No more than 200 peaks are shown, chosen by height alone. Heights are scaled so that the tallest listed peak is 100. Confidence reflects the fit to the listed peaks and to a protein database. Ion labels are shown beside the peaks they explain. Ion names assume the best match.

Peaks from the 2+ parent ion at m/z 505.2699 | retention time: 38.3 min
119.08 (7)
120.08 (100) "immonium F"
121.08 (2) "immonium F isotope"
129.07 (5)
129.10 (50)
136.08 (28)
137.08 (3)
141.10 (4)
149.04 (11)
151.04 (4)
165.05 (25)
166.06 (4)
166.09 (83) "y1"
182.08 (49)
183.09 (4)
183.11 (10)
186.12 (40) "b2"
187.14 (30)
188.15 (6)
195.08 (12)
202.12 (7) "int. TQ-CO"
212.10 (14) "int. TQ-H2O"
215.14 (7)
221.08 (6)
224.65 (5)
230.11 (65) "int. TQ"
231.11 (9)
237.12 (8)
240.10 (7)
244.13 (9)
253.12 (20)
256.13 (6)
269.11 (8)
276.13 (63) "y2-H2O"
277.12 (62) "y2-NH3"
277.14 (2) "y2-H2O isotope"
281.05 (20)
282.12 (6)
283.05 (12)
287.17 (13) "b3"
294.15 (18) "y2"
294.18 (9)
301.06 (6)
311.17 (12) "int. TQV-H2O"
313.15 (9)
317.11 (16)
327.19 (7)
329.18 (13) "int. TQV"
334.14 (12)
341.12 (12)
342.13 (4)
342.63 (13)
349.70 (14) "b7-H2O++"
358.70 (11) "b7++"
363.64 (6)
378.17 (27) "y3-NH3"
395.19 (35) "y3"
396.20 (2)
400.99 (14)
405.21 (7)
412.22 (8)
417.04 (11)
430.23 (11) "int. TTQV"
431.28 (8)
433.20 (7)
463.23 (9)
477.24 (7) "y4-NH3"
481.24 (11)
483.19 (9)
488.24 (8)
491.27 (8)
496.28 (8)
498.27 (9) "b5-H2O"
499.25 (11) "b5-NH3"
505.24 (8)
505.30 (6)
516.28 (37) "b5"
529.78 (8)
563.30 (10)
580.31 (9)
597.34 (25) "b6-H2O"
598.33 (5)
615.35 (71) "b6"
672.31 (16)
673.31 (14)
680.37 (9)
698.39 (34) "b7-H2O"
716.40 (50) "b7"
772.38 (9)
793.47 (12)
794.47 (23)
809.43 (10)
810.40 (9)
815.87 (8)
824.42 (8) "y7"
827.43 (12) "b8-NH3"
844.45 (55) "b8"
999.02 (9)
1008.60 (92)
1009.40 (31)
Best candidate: GKTTQVTQF [high]
Modifications: none
Backbone bonds with an ion: 6 of 8
Source protein: ATP-dependent DNA/RNA helicase DHX36 (DHX36, Q9H2U1)
Location: 235-243
Taxon: Homo sapiens
Observed mass: 1008.525 Da

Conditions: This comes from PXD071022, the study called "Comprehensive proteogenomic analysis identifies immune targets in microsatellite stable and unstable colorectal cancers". Sample origin: Homo sapiens. Recorded for this sample: material: primary tumor tissue (colon); clinical group: colorectal adenocarcinoma; extract: HLA class I peptides (W6/32 immunoprecipitation). The workflow contained no protease digestion step. The experiment used Orbitrap Ascend as its mass spectrometer.